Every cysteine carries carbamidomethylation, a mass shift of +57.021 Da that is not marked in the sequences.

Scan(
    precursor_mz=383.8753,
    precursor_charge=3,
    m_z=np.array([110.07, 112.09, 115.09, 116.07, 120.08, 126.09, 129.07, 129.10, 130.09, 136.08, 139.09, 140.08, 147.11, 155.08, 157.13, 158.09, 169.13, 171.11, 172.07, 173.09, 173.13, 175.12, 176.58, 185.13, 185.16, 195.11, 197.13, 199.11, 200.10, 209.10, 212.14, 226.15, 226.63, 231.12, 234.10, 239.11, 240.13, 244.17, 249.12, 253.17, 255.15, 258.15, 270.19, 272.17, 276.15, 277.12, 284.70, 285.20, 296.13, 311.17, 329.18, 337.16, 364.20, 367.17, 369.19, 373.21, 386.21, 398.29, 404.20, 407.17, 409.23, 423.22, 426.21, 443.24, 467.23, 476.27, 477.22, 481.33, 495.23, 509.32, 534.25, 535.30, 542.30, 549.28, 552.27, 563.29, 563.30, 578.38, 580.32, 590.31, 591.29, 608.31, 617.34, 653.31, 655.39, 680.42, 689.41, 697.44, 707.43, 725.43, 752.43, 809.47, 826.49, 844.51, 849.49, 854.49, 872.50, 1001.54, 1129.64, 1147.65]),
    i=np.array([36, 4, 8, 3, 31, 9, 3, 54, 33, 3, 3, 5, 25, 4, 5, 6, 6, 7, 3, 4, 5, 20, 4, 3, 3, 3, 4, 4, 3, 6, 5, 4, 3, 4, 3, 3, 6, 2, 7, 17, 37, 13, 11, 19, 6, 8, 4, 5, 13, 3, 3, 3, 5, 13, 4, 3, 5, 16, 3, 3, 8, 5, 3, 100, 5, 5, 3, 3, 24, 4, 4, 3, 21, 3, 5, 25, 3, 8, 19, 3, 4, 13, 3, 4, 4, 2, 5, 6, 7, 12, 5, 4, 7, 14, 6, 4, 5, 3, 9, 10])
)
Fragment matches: 175.12 y1 +R; 272.17 y2 +P; 386.21 y3 +N; 443.24 y4 +G; 542.30 y5 +V; 655.39 y6 +L; 854.49 y8 +AQ; 296.13 b3 +GTH; 367.17 b4 +A; 495.23 b5 +Q; 608.31 b6 +L; 158.09 y1-NH3; 255.15 y2-NH3; 369.19 y3-NH3; 426.21 y4-NH3; 477.22 b5-H2O; 239.11 b5-H2O++; 590.31 b6-H2O; 591.29 b6-NH3; 467.23 a5; 580.32 a6; 337.16 HAQ internal; 110.07 imm(H); 112.09 imm(R-NH3)
Matches:
1. GTHAQLVGNPR	almost certain
Modified residues: none; Formula: C48H80N18O15; Calculated mass: 1148.6051 Da; Intensity explained: 40%; From protein: Iron-sulfur clusters transporter ABCB7, mitochondrial (LOC118282276, A0A9R0ETC1); Observed mass: 1148.604 Da; Stretches of unproven order: G1-H3

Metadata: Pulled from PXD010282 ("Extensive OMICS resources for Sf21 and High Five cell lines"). Species listed for the study: Spodoptera frugiperda and Trichoplusia ni. Sample conditions: strain: Sf21; material: cells; extract: tryptic peptides, high pH reversed-phase prefractionated; method: MaxQuant Andromeda peak list, HCD FTMS. Peptides were generated by digestion with trypsin. Fragment m/z values are singly charged equivalents where a charge could be assigned, and as recorded otherwise.